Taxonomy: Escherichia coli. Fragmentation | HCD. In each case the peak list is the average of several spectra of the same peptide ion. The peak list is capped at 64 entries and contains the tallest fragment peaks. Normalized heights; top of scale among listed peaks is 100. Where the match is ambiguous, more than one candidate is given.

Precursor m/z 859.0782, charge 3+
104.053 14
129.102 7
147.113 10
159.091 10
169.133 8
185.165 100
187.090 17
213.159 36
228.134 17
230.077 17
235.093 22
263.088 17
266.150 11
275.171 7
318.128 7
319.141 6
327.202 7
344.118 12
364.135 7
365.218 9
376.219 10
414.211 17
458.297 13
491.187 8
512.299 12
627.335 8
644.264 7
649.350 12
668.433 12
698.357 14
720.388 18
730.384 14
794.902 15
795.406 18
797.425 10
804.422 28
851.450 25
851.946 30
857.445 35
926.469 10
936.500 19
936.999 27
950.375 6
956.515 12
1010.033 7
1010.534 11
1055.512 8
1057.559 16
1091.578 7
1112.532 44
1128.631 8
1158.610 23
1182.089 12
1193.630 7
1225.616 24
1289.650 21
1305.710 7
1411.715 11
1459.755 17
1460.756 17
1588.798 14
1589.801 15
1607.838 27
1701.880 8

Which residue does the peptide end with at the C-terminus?
Arginine [R].

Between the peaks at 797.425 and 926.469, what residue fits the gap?
Gap 129.044: glutamate (E), residue mass 129.043.

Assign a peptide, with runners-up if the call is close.
MMTTDMASVPVSVIGEEVADLSHR (99%)

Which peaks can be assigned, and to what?
immonium M = 104.053, a2 = 235.093, b2 = 263.088, int. TTD = 318.128, b3 = 364.135, y6 = 698.357, y7 = 797.425, y15++ = 804.422, y8 = 926.469, b9-H2O = 950.375, y9 = 1055.512, y10 = 1112.532, y11 = 1225.616, y13 = 1411.715, y15 = 1607.838

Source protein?
Toxin CcdB (ccdB, P62554), residues 63 to 86.